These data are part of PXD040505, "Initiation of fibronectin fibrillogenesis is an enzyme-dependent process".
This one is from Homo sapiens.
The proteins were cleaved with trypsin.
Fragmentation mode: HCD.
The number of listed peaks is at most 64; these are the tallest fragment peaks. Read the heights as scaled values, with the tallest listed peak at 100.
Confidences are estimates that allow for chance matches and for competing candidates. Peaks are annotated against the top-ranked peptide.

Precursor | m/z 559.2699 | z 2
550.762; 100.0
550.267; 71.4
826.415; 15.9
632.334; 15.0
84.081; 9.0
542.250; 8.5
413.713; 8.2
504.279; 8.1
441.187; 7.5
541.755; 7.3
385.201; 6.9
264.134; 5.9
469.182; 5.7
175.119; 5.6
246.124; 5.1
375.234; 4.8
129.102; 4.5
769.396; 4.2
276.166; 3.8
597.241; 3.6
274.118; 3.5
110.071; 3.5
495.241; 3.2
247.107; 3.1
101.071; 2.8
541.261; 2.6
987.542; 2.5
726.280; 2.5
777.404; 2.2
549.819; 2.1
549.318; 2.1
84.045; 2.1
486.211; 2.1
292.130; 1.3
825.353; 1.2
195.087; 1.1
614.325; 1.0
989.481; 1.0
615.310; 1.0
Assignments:
84.045,Imm-E-H2O
101.071,a1
110.071,Imm-H
175.119,y1
195.087,internal-GH
264.134,a2
274.118,b2-H2O
276.166,y2
292.130,b2
375.234,y3
385.201,y6^2
413.713,y7^2
469.182,b4-NH3
486.211,b4
495.241,y8^2
504.279,y4
550.267,precursor-H2O^2
550.762,precursor-NH3^2
597.241,b5-NH3
614.325,y5-H2O
615.310,y5-NH3
632.334,y5
726.280,b6-NH3
769.396,y6
825.353,b7-NH3
826.415,y7
989.481,y8
Putative peptide: QYGHQEVTR (almost certain, 99%)
Molecular formula: C47H72N16O16 | Calculated monoisotopic mass: 1116.5312 Da | Precursor error: -5.3 ppm | Explained intensity: 83% | Bond coverage: 8 of 8 | Organism: Homo sapiens | Neutral mass: 1116.525 Da | Peptide ends: one end was not made by the enzyme